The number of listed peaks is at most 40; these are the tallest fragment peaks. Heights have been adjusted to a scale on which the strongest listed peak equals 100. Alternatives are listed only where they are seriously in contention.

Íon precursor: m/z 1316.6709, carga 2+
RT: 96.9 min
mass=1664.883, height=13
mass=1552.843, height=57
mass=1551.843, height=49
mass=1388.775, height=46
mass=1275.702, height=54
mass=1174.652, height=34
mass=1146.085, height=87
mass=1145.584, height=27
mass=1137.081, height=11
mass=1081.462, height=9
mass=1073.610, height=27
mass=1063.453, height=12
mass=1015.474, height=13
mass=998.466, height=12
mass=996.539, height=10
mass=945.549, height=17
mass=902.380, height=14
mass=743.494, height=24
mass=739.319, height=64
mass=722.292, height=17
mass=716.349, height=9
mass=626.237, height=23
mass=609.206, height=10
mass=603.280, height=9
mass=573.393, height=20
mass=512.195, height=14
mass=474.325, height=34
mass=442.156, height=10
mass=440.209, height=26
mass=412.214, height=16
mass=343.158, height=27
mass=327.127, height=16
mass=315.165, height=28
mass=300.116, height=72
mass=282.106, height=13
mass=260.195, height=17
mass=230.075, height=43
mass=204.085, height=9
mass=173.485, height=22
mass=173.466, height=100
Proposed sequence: DGGIPSDPDNIYLTTGASDGIVTILK, 0.99
Modifications: none | Formula: C115H186N28O42 | Error: -0.3 ppm | Explained intensity: 70% | Backbone bonds with an ion: 14 of 25 | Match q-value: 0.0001 | Order not shown by the fragments: D1-G3, S6-P8, D9-I11, G16-A17, S18-D19, G20-I21, T23-I24, L25-K26
Interpreted peaks:
mass=1664.883, height=13 <?>
mass=1552.843, height=57 <y15 13C>
mass=1551.843, height=49 <y15>
mass=1388.775, height=46 <y14>
mass=1275.702, height=54 <y13>
mass=1174.652, height=34 <y12>
mass=1146.085, height=87 <?>
mass=1145.584, height=27 <y22 2+>
mass=1137.081, height=11 <y22-NH3 2+>
mass=1081.462, height=9 <b11>
mass=1073.610, height=27 <y11>
mass=1063.453, height=12 <b11-H2O>
mass=1015.474, height=13 <?>
mass=998.466, height=12 <?>
mass=996.539, height=10 <?>
mass=945.549, height=17 <y9>
mass=902.380, height=14 <?>
mass=743.494, height=24 <y7>
mass=739.319, height=64 <b8>
mass=722.292, height=17 <?>
mass=716.349, height=9 <?>
mass=626.237, height=23 <PSDPDN internal>
mass=609.206, height=10 <?>
mass=603.280, height=9 <?>
mass=573.393, height=20 <y5>
mass=512.195, height=14 <PSDPD internal>
mass=474.325, height=34 <y4>
mass=442.156, height=10 <?>
mass=440.209, height=26 <b5>
mass=412.214, height=16 <a5>
mass=343.158, height=27 <b4>
mass=327.127, height=16 <PDN internal>
mass=315.165, height=28 <a4>
mass=300.116, height=72 <PSD internal>
mass=282.106, height=13 <PSD-H2O internal>
mass=260.195, height=17 <y2>
mass=230.075, height=43 <b3>
mass=204.085, height=9 <?>
mass=173.485, height=22 <?>
mass=173.466, height=100 <?>

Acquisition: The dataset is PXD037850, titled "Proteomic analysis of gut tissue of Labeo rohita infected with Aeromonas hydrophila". The origin of the sample is Labeo rohita. Experimental condition: material: intestine tissue; treatment: vehicle (PBS injection); time: 48 hours post infection. Proteins were subjected to digestion with trypsin. Precursors were fragmented using HCD; instrument: Orbitrap Fusion.